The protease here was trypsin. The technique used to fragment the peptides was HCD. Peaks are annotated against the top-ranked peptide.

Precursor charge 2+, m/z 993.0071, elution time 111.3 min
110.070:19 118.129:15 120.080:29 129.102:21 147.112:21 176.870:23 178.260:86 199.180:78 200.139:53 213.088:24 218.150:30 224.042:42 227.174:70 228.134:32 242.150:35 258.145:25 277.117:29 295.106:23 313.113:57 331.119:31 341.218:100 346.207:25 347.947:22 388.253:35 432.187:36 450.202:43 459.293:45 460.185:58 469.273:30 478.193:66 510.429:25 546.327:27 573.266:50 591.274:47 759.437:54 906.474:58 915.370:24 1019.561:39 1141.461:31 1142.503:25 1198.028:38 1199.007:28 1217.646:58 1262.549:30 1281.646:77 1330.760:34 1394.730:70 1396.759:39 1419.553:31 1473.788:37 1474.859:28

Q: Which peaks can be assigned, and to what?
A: 147.112 [y1], 218.150 [y2], 388.253 [y4], 459.293 [y5], 546.327 [y6], 759.437 [y9], 906.474 [y10], 1019.561 [y11], 1281.646 [y13], 1394.730 [y14], 331.119 [b3], 478.193 [b4], 591.274 [b5], 129.102 [y1-H2O], 200.139 [y2-H2O], 1217.646 [y13-CH4SO], 313.113 [b3-H2O], 460.185 [b4-H2O], 573.266 [b5-H2O], 242.150 [internal-AAV], 258.145 [internal-VSA], 120.080 [immonium F]

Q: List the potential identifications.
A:
1. ESNFLIDFLM[+15.9949]GGVSAAVAK | 99%